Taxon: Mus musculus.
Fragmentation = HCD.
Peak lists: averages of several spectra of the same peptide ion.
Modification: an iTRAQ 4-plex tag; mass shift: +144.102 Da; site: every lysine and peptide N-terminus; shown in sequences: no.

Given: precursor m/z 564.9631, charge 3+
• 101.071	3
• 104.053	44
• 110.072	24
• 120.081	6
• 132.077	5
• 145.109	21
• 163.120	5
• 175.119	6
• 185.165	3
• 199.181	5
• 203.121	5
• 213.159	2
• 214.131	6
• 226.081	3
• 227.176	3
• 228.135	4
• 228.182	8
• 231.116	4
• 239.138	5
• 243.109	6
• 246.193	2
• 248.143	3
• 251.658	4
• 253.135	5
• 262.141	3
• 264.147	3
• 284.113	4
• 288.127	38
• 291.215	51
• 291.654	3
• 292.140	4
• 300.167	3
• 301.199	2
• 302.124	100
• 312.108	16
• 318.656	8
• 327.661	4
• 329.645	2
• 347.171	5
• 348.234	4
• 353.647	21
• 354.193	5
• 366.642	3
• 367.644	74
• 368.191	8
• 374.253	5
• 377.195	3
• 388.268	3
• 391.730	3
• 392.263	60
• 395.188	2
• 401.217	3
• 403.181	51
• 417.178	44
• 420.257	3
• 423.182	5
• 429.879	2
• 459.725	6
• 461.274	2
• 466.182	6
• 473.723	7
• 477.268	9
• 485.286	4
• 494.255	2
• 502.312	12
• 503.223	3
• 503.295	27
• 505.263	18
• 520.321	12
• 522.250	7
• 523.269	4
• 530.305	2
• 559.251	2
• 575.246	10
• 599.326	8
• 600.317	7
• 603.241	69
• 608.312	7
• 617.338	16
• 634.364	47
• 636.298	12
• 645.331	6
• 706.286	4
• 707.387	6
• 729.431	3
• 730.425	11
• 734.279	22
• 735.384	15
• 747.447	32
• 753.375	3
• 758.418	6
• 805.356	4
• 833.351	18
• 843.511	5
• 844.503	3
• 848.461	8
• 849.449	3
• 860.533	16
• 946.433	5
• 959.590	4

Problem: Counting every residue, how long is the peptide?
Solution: Number of residues: 12.

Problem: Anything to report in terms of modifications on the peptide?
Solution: Yes, this peptide has phosphorylation on S1.

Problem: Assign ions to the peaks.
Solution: 291.215 y1; 392.263 y2; 520.321 y3; 634.364 y4; 747.447 y5; 860.533 y6; 312.108 b1; 466.182 b3; 603.241 b4; 302.124 b4^2; 734.279 b5; 367.644 b5^2; 833.351 b6; 417.178 b6^2; 946.433 b7; 473.723 b7^2; 374.253 y2-H2O; 502.312 y3-H2O; 503.295 y3-NH3; 251.658 y3-H2O^2; 617.338 y4-NH3; 729.431 y5-H2O; 730.425 y5-NH3; 843.511 y6-NH3; 505.263 b4-H3PO4; 253.135 b4-H3PO4^2; 636.298 b5-H3PO4; 318.656 b5-H3PO4^2; 848.461 b7-H3PO4; 284.113 a1; 575.246 a4; 706.286 a5; 805.356 a6; 185.165 int VI-CO; 199.181 int IL-CO; 203.121 int MV-CO; 213.159 int VI; 227.176 int IL; 228.135 int LN; 231.116 int MV; 243.109 int NQ; 292.140 int PGH; 423.182 int PGHM; 522.250 int PGHMV; 101.071 imm(Q); 104.053 imm(M); 110.072 imm(H); 145.109 whole tag; 844.503 y6-NH3+i

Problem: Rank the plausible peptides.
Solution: S(ph)PGHMVILNQTK (firm)

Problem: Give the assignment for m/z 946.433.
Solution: That peak, m/z 946.433, is b7: the first 7 residues (SPGHMVI), charge 1+.

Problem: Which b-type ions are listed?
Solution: b1, b3, b4, b5, b6 and b7.